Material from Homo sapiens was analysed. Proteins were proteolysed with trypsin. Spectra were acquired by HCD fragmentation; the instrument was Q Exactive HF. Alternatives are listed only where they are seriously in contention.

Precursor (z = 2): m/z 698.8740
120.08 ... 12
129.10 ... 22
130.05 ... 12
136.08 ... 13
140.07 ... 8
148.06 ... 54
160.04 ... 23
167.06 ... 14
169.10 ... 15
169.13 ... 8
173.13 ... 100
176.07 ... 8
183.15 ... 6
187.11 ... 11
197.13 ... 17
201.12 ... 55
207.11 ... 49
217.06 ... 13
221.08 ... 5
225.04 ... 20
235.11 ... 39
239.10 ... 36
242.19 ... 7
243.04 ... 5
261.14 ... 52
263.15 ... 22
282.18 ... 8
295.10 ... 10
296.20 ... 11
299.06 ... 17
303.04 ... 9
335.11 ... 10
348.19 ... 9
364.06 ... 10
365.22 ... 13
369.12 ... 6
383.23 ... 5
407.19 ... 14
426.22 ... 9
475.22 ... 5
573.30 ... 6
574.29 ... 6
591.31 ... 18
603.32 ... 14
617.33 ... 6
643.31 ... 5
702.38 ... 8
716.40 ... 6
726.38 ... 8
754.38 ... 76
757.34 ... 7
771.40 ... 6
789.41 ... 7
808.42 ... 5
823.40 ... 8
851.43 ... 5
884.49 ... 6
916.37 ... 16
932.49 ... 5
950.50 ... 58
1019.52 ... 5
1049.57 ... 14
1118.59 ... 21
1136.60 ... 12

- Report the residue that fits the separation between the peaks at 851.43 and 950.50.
  The peaks are 99.07 apart, matching valine (V) with residue mass 99.07.

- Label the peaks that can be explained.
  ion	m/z
y1	148.06
y2	261.14
b2	235.11
b3	348.19
b5	591.31
b6	754.38
b7	851.43
b7^2	426.22
b8	950.50
b9	1049.57
b10	1136.60
y1-H2O	130.05
b5-H2O	573.30
b5-NH3	574.29
b8-H2O	932.49
b10-H2O	1118.59
a2	207.11
a6	726.38
int VS-H2O	169.10
int PV-CO	169.13
int SI-CO	173.13
int VS	187.11
int PV	197.13
int SI	201.12
int IK	242.19
int PVV	296.20
int PVVS	383.23
int KDY	407.19
int DYPV	475.22
immonium F	120.08
immonium Y	136.08

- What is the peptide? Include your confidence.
  * SFIKDYPVVSIE [99%]

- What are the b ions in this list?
  b2, b3, b5, b6, b7, b8, b9 and b10.

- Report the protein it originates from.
  Alpha-enolase (ENO1, P06733), residues 282 to 293.

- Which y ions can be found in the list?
  y1 and y2.